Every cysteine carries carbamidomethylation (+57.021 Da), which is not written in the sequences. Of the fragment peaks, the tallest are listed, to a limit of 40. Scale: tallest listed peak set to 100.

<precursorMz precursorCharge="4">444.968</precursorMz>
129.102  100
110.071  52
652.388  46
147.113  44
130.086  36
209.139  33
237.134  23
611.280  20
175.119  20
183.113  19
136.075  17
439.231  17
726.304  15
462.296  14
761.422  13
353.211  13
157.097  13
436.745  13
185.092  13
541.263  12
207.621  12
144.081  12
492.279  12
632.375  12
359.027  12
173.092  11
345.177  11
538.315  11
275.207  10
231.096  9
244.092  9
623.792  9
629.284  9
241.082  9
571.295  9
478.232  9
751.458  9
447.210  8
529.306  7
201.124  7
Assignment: VTGSPAEEDEEETKKK (probable)
Theoretical neutral mass: 1775.8425 Da; Cleavages seen: 4 of 15; Source protein: Coilin (Coil, Q5SU73); Order not shown by the fragments: V1-T2, G3-S4, P5-K14
Fragment annotation: y1-H2O+ at 129.102, y1-NH3+ at 130.086, y1+ at 147.113, b2-H2O+ at 183.113, b2+ at 201.124, y2+ at 275.207, b4+ at 345.177, y12+++ at 478.232, y10-H2O++ at 623.792

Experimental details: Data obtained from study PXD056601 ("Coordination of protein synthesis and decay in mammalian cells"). In terms of species, the sample is from Mus musculus. Digestion was done with trypsin. Peptides were fragmented with HCD and the spectra were recorded on Orbitrap Exploris 480.